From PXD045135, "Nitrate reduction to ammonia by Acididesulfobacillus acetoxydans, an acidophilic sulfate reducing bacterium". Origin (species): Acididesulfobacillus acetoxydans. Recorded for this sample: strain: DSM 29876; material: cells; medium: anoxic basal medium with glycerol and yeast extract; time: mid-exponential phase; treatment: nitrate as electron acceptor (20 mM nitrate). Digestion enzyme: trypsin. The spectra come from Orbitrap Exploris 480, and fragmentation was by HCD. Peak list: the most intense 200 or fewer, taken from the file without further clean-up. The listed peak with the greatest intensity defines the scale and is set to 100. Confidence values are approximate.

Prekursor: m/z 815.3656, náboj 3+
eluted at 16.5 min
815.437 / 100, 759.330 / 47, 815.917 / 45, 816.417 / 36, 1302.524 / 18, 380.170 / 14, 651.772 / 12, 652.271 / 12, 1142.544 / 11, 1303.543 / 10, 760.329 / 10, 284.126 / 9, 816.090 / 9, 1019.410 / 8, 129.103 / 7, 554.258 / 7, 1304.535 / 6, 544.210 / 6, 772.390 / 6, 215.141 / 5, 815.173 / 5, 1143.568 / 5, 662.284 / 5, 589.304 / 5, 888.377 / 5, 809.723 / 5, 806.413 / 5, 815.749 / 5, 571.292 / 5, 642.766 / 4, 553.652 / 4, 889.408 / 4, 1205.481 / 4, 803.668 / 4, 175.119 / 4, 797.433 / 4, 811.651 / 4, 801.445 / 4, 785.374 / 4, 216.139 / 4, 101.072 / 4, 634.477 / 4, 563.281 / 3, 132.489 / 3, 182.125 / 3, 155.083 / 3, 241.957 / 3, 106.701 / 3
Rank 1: ELSKMPAGAQEPGEMEPGGEEDR, 0.90
Modifications: none | Mass error: +4.8 ppm | Explained intensity: 40% | Backbone bonds with an ion: 8 of 22 | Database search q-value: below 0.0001 | Protein: Multifunctional fusion protein (aroK, A0A8S0WYP1) | Residues: 445-467 | Measured neutral mass: 2443.075 Da
Annotated peaks:
* 101.072 = imm Q
* 155.083 = internal-PG
* 175.119 = y(1)
* 215.141 = a(2)
* 284.126 = internal-EPG
* 380.170 = y(7)++
* 544.210 = internal-PGEME
* 554.258 = internal-PAGAQE
* 571.292 = b(5)-H2O
* 589.304 = b(5)
* 642.766 = y(12)-H2O++
* 651.772 = y(12)++
* 652.271 = y(12)++ 13C
* 662.284 = y(6)
* 759.330 = y(7)
* 760.329 = y(7) 13C
* 888.377 = y(8)
* 1019.410 = y(9)
* 1142.544 = b(11)
* 1205.481 = y(11)
* 1302.524 = y(12)